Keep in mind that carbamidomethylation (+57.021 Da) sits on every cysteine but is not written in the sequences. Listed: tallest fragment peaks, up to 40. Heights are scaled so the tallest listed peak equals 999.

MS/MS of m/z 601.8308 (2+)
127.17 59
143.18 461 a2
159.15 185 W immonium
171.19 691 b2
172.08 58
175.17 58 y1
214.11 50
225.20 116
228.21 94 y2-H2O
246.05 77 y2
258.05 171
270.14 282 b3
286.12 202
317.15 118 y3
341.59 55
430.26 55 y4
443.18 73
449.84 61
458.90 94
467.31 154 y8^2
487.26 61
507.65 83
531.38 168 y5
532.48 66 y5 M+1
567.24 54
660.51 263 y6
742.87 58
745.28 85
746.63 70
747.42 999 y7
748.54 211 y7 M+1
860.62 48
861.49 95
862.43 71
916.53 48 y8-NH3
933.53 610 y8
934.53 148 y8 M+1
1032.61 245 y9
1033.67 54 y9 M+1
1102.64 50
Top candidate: AVVWSETIAAR
Confidence: confident, 99%
Modifications: none
Intensity explained: 76%
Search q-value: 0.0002
From protein: CoA ester lyase (BK022_19255, A0A1S1P2F1)
Protein positions: 282-292
Species: Methylorubrum extorquens
Residues the ladder does not order: A1-V2

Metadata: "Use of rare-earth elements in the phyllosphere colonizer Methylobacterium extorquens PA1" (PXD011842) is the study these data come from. Source organism: Methylorubrum extorquens PA1. Experimental condition: strain: PA1; material: bacterial cells. Proteolytic enzyme: trypsin. Recorded with HCD fragmentation (instrument: Orbitrap Fusion). Low-resolution MS/MS; allow 0.5 m/z on fragment masses.